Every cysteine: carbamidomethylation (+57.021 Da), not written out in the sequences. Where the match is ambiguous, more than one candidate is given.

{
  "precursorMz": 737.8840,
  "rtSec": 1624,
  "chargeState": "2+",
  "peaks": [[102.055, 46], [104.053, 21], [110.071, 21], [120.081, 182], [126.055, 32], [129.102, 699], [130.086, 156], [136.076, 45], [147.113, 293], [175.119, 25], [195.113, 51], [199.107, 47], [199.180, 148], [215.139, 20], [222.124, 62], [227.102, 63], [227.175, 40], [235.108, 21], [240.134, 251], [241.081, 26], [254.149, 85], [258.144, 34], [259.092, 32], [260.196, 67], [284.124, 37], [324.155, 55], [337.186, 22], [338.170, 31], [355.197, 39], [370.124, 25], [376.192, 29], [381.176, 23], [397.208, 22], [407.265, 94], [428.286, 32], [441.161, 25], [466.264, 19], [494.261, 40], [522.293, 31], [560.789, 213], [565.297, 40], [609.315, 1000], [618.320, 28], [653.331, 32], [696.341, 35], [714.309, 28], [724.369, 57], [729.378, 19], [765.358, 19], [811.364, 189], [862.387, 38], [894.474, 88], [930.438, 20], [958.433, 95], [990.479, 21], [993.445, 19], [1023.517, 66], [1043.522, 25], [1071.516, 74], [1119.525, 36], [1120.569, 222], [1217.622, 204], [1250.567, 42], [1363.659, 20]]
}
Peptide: EKPPEGLAMDFIK (0.99)
PTMs: none | Formula: C67H107N15O20S | Bonds covered: 10 of 12 | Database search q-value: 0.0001 | Protein match: F420-non-reducing hydrogenase subunit G (mvhG, Q50782) | Stretches of unproven order: E1-K2, G6-L7
Fragment annotation:
102.055: a1
104.053: immonium M
120.081: immonium F
129.102: y1-H2O
130.086: y1-NH3
147.113: y1
195.113: int PP
199.107: int PE-CO
227.102: int PE
240.134: b2-H2O
258.144: b2
260.196: y2
284.124: int PEG
324.155: int PPE
337.186: b3-H2O
338.170: b3-NH3
355.197: b3
381.176: int PPEG
397.208: int PEGL
407.265: y3
494.261: int PPEGL
522.293: y4
560.789: y10++
565.297: int PPEGLA
609.315: y11++
653.331: y5
724.369: y6
894.474: y8
1023.517: y9
1120.569: y10
1217.622: y11

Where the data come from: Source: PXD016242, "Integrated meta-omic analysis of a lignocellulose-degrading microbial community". Sample details: organism: SEM1b microbial consortium (Ruminiclostridium thermocellum, Coprothermobacter proteolyticus, Methanothermobacter thermautotrophicus and others); material: cells from culture; medium: spruce cellulose medium; time: 13 h. The enzyme used for digestion was trypsin. MS/MS on Q Exactive, fragmentation by HCD.